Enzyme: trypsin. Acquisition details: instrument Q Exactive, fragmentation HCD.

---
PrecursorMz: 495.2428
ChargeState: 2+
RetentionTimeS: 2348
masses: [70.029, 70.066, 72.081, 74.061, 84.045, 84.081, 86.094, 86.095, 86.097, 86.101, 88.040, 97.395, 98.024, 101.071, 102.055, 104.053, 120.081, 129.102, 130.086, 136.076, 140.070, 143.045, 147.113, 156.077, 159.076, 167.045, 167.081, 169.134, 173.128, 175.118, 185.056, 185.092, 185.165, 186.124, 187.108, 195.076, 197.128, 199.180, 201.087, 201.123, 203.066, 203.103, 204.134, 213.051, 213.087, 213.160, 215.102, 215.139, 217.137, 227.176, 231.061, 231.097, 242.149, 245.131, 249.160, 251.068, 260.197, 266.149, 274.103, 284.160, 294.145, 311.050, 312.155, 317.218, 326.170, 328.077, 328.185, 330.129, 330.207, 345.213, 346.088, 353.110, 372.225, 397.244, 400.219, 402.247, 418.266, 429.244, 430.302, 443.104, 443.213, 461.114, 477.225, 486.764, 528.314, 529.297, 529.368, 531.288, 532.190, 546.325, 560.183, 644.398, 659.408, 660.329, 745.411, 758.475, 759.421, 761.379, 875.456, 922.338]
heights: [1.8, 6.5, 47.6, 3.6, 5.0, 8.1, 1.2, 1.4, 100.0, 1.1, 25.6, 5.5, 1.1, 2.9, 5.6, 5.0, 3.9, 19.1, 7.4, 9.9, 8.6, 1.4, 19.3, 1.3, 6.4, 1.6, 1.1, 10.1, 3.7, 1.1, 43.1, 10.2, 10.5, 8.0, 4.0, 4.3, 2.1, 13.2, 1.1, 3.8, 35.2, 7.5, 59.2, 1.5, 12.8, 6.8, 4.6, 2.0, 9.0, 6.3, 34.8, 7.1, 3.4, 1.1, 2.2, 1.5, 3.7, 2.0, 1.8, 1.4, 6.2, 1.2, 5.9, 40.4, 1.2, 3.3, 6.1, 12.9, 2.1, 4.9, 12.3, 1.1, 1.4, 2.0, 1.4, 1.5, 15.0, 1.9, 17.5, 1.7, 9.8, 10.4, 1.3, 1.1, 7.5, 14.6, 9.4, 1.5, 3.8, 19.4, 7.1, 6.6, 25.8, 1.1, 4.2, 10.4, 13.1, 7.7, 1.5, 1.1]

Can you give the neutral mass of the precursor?
Using (m/z − 1.00728) × 2, the mass is 988.471 Da.

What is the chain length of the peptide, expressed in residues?
A total of 9 residues.

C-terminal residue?
Lysine, i.e. K.

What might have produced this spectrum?
1. DDDDVIIGK 99%

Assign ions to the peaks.
- 72.081: immonium V
- 84.081: immonium K-NH3
- 86.097: immonium L/I
- 88.040: a_1
- 129.102: y_1-H2O
- 130.086: y_1-NH3
- 147.113: y_1
- 185.165: internal VI-CO
- 186.124: y_2-H2O
- 187.108: y_2-NH3
- 199.180: internal II-CO
- 203.066: a_2
- 204.134: y_2
- 213.051: b_2-H2O
- 213.160: internal VI
- 215.102: internal DV
- 227.176: internal II
- 231.061: b_2
- 317.218: y_3
- 328.077: b_3-H2O
- 328.185: internal DVI
- 330.129: internal DDV
- 346.088: b_3
- 430.302: y_4
- 443.104: b_4-H2O
- 443.213: internal DDVI
- 461.114: b_4
- 529.368: y_5
- 532.190: a_5
- 560.183: b_5
- 644.398: y_6
- 759.421: y_7

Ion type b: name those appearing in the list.
b2, b3, b4 and b5.

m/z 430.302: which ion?
The ion y_4 gives the peak at m/z 430.302; it corresponds to the last 4 residues (IIGK), charge 1+.

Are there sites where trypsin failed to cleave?
The peptide contains none.